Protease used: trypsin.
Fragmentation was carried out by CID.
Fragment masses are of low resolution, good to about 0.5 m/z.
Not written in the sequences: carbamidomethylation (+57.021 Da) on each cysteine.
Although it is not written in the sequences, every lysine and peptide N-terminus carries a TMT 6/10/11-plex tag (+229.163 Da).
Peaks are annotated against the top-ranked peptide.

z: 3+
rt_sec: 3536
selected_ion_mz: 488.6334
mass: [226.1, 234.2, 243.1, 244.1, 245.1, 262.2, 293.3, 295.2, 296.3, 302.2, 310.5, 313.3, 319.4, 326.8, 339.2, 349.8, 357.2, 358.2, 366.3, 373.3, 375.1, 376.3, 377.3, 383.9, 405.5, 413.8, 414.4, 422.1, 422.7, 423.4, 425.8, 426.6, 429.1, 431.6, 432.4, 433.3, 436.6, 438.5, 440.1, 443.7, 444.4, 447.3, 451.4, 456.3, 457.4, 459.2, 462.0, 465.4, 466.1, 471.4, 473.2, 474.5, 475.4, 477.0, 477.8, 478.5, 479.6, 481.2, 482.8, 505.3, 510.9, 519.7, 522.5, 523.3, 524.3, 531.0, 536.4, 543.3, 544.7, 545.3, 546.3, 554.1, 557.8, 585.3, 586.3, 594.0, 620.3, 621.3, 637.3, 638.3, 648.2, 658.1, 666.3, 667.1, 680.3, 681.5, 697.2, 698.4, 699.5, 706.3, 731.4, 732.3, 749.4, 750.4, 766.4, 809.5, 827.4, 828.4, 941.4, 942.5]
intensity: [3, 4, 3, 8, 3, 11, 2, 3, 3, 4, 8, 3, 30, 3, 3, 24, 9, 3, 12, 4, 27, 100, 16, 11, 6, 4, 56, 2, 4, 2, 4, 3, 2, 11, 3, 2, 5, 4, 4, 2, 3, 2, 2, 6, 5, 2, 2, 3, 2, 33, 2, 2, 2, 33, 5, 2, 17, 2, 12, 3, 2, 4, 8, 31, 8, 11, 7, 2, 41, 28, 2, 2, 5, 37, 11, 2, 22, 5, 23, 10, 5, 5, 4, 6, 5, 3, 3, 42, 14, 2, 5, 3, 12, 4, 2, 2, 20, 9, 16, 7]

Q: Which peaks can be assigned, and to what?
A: y1+ = 376.3, y2+ = 523.3, y2++ = 262.2, y3+ = 637.3, y3++ = 319.4, y4+ = 766.4, y4++ = 383.9, b2+ = 456.3, b3+ = 585.3, b4+ = 698.4, b4++ = 349.8, b5+ = 827.4, b5++ = 414.4, b6+ = 941.4, b6++ = 471.4, b7++ = 544.7, y3-NH3+ = 620.3, precursor-H2O+++ = 482.8, y1+ isotope = 377.3, y2+ isotope = 524.3, b3+ isotope = 586.3, y3-NH3+ isotope = 621.3, y3+ isotope = 638.3, b4+ isotope = 699.5, b5+ isotope = 828.4, b6+ isotope = 942.5

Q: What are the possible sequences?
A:
1) LIEIENFK, probability 99%